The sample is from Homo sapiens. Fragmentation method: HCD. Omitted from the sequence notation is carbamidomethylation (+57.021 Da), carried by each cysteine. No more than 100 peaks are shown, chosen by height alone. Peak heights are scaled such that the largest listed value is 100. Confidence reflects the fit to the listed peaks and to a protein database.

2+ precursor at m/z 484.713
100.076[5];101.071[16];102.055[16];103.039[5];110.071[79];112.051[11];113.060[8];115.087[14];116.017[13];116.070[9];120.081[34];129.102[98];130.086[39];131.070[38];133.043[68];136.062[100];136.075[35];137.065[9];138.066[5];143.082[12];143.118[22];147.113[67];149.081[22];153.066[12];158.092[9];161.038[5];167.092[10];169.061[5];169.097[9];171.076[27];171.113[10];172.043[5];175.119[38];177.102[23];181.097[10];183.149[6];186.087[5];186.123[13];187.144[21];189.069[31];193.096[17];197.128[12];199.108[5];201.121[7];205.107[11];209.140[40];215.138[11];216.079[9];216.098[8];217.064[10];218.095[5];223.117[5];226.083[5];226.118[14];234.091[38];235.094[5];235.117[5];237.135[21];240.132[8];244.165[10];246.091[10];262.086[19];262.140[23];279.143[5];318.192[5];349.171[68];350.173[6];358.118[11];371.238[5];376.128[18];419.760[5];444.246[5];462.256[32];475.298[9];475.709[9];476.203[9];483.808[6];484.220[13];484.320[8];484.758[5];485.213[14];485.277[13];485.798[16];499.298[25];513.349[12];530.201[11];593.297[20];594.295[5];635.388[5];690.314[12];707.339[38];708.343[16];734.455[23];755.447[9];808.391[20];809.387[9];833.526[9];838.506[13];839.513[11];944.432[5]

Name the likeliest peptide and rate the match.
CTNMLSDK (secure)

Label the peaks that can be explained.
- y1, 147.113
- y2, 262.140
- y3, 349.171
- y4, 462.256
- y5, 593.297
- y6, 707.339
- y7, 808.391
- b2, 262.086
- b3, 376.128
- y1-18, 129.102
- y1-17, 130.086
- y4-18, 444.246
- y4-17^2, 223.117
- y6-17, 690.314
- b3-18, 358.118
- a1, 133.043
- a2, 234.091
- prec-18^2, 475.709
- prec-17^2, 476.203
- a2 13C, 235.094
- y3 13C, 350.173
- y5 13C, 594.295
- y6 13C, 708.343
- y7 13C, 809.387

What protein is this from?
Cullin-associated NEDD8-dissociated protein 1 (CAND1, Q86VP6), residues 92 to 99.

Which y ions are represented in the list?
y1, y2, y3, y4, y5, y6 and y7.